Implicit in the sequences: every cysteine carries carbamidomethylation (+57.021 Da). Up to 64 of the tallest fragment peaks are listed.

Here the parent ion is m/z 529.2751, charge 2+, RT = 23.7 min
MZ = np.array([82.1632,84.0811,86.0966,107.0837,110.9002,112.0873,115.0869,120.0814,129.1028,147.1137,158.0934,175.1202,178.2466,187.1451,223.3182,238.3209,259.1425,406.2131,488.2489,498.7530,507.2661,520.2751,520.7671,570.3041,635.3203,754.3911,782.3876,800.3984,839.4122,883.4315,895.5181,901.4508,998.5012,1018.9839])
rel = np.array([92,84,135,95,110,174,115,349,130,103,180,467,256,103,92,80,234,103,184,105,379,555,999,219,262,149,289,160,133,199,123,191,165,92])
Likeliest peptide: RTTEFFTR
Reliability: 99%
Precursor error: +0.4 ppm
Intensity explained: 66%
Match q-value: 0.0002
Stretches of unproven order: T3-E4
Peak identities: 520.7671 = prec-17^2+, 520.2751 = prec-18^2+, 175.1202 = y1, 120.0814 = F immonium, 782.3876 = b6, 635.3203 = b5, 259.1425 = y2-17, 570.3041 = y4, 883.4315 = b7, 901.4508 = y7, 488.2489 = b4, 158.0934 = y1-17, 112.0873 = R-17 immonium, 800.3984 = y6, 754.3911 = a6, 406.2131 = y3-17

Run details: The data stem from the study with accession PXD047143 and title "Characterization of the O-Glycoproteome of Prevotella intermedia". The sample was prepared from Prevotella intermedia ATCC 25611 = DSM 20706. The digest was prepared with trypsin. Acquisition instrument: Orbitrap Fusion Lumos.